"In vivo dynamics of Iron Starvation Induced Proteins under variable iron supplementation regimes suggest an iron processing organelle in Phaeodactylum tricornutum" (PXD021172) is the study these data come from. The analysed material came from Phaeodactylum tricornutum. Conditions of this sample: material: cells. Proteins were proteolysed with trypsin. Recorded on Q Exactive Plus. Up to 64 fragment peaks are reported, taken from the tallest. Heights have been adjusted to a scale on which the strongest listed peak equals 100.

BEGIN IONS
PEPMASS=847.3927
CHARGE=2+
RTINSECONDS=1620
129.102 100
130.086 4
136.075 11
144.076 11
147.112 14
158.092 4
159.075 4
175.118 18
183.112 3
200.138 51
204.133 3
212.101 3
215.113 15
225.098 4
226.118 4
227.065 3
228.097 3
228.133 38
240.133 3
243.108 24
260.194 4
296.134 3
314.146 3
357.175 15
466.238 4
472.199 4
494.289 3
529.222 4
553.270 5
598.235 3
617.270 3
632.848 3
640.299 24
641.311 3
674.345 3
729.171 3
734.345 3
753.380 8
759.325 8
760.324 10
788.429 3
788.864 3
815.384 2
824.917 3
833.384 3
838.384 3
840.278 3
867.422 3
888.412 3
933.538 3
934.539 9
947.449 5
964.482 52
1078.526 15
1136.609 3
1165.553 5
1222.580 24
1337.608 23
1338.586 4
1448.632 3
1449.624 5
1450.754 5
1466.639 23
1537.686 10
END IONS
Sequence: [Carbamidomethyl]-VAEDGSNPNLSSYQR
Conf.: 0.80
Other possibilities: other, probability 0.20
Precursor neutral mass: 1692.771 Da
Identified fragments:
175.12  y1+
466.24  y3+
553.27  y4+
640.30  y5+
753.38  y6+
867.42  y7+
964.48  y8+
1078.53  y9+
1165.55  y10+
1222.58  y11+
1337.61  y12+
1466.64  y13+
1537.69  y14+
228.13  b2+
357.18  b3+
472.20  b4+
529.22  b5+
158.09  y1-NH3+
947.45  y8-NH3+
1448.63  y13-H2O+
1449.62  y13-NH3+
598.24  b6-H2O+
129.10  a1+
200.14  a2+
838.38  prec-H2O++
212.10  internal-NP
136.08  Y immonium